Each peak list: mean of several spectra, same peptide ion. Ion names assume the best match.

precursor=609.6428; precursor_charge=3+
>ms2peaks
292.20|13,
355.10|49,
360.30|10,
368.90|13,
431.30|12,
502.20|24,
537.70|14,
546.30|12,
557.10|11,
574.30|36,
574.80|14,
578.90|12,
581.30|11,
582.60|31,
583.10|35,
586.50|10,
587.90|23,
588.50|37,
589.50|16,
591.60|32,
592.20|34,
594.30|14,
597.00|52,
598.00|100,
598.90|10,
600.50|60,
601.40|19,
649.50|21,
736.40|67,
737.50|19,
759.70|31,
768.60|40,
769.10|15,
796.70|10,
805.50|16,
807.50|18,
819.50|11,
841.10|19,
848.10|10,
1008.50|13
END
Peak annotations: 292.20 -> b2, 360.30 -> y4, 368.90 -> y8^2+, 431.30 -> y5, 546.30 -> b10^2+, 649.50 -> y7 or b5, 736.40 -> y8, 737.50 -> y8 13C, 768.60 -> y16^2+, 805.50 -> b16^2+, 807.50 -> y9, 819.50 -> b7, 841.10 -> b17^2+, 1008.50 -> y11
Candidate peptides:
1. YKPLM[+15.9949]VANSASM[+15.9949]AAAAAK	near certain, 99%
Mods: oxidation on M5 and oxidation on M12 | Theoretical neutral mass: 1825.9066 Da | Bond coverage: 8 of 17 | Source protein: Uncharacterized protein C19F5.03 (SPBC19F5.03, O60162) | Location: 261-278 | Species: Schizosaccharomyces pombe | Order not fixed by the main ion series: Y1-K2, P3-A7, N8-S9, S11-A13

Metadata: Species: Schizosaccharomyces pombe. Fragmented by CID. Fragment tolerance: 0.5 m/z.